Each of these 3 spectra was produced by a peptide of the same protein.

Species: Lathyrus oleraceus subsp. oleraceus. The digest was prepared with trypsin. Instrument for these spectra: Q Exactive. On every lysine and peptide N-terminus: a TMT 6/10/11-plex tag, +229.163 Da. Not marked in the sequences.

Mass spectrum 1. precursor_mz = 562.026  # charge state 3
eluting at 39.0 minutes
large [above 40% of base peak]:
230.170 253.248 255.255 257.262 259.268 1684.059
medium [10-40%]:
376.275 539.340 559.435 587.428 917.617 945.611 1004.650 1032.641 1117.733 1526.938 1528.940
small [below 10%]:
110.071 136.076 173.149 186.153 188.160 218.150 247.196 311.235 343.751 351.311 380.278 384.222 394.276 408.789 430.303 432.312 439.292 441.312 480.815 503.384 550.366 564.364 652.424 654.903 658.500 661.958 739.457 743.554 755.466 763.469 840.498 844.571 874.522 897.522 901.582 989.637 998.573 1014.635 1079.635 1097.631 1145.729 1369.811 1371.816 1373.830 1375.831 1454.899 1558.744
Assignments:
mz,ion
376.275,y1 +K
539.340,y2 +Y
652.424,y3 +L
739.457,y4 +S
840.498,y5 +T
897.522,y6 +G
998.573,y7 +T
1097.631,y8 +V
587.428,b1 +K
343.751,b2++ +V
394.276,b3++ +T
844.571,b4 +G
945.611,b5 +T
1032.641,b6 +S
1145.729,b7 +L
654.903,b8++ +Y
1079.635,y8-H2O
1014.635,b6-H2O
564.364,b7-H2O++
559.435,a1
658.500,a2
917.617,a5
1004.650,a6
1117.733,a7
1684.059,precursor
136.076,imm. Y
230.170,tag ion
Best hit: KVTGTSLYK
Assignment confidence: 0.99

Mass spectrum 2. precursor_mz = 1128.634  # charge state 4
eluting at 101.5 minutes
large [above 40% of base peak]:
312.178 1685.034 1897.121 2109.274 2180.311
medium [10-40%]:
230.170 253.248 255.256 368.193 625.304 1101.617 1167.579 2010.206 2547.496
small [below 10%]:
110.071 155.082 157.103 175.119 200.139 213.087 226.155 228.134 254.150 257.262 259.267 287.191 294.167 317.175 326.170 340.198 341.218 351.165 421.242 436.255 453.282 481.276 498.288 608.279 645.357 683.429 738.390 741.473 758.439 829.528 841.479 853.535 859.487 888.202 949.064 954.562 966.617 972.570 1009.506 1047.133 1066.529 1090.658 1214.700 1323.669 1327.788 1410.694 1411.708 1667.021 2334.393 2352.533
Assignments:
mz,ion
175.119,y1 +R
312.178,y2 +H
625.304,y5 +PTD
738.390,y6 +L
1009.506,y9 +PSS
1066.529,y10 +G
1167.579,y11 +T
1323.669,y13 +GV
1410.694,y14 +S
287.191,b1 +G
498.288,b3 +PN
645.357,b4 +F
758.439,b5 +L
859.487,b6 +T
972.570,b7 +L
1101.617,b8 +E
1214.700,b9 +I
1327.788,b10 +L
1685.034,b11 +K
1897.121,b13 +PD
949.064,b13++
2010.206,b14 +I
2109.274,b15 +V
2180.311,b16 +A
1090.658,b16++
2334.393,b18 +PG
2547.496,b20 +VN
294.167,y2-H2O
608.279,y5-NH3
841.479,b6-H2O
954.562,b7-H2O
1667.021,b11-H2O
155.082,PG internal
200.139,NI-CO internal
213.087,PD internal
228.134,NI internal
254.150,PGV internal
326.170,PDI internal
341.218,NIL internal
368.193,PGVN internal
481.276,PGVNI internal
683.429,LKPD internal
110.071,imm. H
230.170,tag ion
Best hit: GPNFLTLEILKPDIVAPGVNILAAWSGVTGPSSLPTDHR
Assignment confidence: 0.99

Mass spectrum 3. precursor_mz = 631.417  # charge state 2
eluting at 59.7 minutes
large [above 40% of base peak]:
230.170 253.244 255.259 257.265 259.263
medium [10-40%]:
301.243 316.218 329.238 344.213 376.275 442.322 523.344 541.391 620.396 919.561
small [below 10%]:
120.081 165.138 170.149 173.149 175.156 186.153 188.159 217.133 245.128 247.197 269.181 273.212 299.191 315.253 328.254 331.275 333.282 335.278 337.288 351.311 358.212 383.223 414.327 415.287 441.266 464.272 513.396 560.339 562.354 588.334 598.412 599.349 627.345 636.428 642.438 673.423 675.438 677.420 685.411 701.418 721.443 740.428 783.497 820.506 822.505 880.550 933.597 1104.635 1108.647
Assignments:
mz,ion
376.275,y1 +K
523.344,y2 +F
620.396,y3 +P
721.443,y4 +T
820.506,y5 +V
933.597,y6 +I
329.238,b1 +V
442.322,b2 +I
541.391,b3 +V
642.438,b4 +T
301.243,a1
414.327,a2
513.396,a3
120.081,imm. F
230.170,tag ion
Best hit: VIVTPFK
Assignment confidence: 0.99

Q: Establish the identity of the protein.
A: Subtilisin-like protease SBT1.3 (KIW84_065493, A0A9D5AAG4, Pisum sativum).

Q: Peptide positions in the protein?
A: KVTGTSLYK (372-380), GPNFLTLEILKPDIVAPGVNILAAWSGVTGPSSLPTDHR (516-554), VIVTPFK (717-723).

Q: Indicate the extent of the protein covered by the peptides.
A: That is 55 of 784 residues, so 7%.